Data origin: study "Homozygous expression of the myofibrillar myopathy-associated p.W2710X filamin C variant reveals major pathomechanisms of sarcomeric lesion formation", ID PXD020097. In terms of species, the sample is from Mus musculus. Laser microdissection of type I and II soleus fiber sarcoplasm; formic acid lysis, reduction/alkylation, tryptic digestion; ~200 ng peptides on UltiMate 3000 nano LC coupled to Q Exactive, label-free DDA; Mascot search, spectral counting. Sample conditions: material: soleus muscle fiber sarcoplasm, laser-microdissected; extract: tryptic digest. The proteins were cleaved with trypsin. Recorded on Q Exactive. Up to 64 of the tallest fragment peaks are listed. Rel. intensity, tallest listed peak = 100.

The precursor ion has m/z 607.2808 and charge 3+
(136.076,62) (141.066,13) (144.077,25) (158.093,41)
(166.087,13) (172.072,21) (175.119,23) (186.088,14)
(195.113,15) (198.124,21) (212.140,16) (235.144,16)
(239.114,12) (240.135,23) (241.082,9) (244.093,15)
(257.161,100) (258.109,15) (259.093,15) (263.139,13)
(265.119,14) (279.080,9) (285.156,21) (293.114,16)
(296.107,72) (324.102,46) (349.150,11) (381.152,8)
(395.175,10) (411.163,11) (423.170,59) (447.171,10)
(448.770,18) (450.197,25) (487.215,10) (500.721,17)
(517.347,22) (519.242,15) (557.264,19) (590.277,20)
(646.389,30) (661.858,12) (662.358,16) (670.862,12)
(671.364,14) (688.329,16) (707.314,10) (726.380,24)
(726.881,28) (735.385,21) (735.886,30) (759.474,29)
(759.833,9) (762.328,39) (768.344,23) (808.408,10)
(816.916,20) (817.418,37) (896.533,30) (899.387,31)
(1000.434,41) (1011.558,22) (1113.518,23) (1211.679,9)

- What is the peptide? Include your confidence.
  (cam)-NIC(cam)YVITHGDAKDQE [85%]; else another sequence or form [15%]

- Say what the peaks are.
  Imm-Y = 136.076, a1 = 144.077, b1 = 172.072, internal GDA = 244.093, a2 = 257.161, y2-H2O = 258.109, y2-NH3 = 259.093, b2 = 285.156, internal HGDA = 381.152, internal THGD = 411.163, internal C(cam)YV = 423.170, y8 2+ = 450.197, y9 2+ = 500.721, y4 = 519.242, y10 2+ = 557.264, y5 = 590.277, y12 2+ = 688.329, b5 = 707.314, y13-NH3 2+ = 759.833, y7 = 762.328, y13 2+ = 768.344, y8 = 899.387, y9 = 1000.434, y10 = 1113.518